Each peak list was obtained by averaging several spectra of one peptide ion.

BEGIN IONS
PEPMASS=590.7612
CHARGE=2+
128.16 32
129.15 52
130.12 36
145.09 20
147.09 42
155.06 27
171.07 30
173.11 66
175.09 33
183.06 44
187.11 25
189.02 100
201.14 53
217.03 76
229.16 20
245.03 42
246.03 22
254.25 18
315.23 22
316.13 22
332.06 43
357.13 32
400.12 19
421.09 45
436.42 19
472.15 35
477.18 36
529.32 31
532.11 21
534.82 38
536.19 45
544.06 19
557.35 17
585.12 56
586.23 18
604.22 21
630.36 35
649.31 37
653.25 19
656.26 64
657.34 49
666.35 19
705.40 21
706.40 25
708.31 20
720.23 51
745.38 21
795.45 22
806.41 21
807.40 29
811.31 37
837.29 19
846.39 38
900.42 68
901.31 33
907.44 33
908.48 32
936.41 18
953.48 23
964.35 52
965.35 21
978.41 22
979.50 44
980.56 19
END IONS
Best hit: SEDEALDVM[Oxidation]R
Certainty: 99%
PTMs: oxidation on M9 | Matched intensity: 24% | Order not shown by the fragments: S1-E2, V8-M9
Peak assignments:
mz,ion
189.02,a2
217.03,b2
964.35,y8
720.23,y6
536.19,y4
421.09,y3
332.06,b3
649.31,y5
175.09,y1
965.35,y8 13C
532.11,b5

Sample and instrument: organism=Zea mays. The experiment used HCD for fragmentation. Fragments were measured at unit resolution, so match them within 0.5 m/z.